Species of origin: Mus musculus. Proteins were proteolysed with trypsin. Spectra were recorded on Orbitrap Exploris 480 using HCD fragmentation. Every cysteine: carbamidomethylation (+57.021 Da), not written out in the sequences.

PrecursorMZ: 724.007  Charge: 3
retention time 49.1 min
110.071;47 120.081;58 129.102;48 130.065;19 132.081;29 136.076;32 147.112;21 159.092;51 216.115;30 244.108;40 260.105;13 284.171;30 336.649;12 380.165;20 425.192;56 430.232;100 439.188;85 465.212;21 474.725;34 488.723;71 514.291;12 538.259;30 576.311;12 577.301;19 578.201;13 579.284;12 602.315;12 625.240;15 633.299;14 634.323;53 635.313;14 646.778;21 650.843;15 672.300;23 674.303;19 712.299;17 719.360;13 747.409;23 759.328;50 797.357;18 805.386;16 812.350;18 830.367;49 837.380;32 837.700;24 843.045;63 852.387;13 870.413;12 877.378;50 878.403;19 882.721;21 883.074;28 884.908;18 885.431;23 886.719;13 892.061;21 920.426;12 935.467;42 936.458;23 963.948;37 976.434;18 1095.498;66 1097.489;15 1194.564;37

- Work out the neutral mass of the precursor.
  A neutral mass of 2168.999 Da follows from (m/z − 1.00728) × 3.

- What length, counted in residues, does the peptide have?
  Peptide length = 20 residues.

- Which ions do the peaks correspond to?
  147.112 y1, 430.232 y4, 577.301 y5, 634.323 y6, 747.409 y7, 935.467 y9, 1095.498 y10, 1194.564 y11, 884.908 y16^2, 920.426 y17^2, 963.948 y18^2, 244.108 b2, 877.378 b8, 439.188 b8^2, 976.434 b9, 488.723 b9^2, 538.259 b10^2, 646.778 b12^2, 712.299 b13^2, 797.357 b15^2, 129.102 y1-H2O, 216.115 a2, 260.105 internal-VC, 110.071 imm(H), 120.081 imm(F), 159.092 imm(W)

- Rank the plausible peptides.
  * GWSAHNSHVVCGMLGFPGEK (confidence 0.99)

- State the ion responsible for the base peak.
  The ion observed at m/z 430.232 is y4. It represents the last 4 residues (PGEK), charge 1+.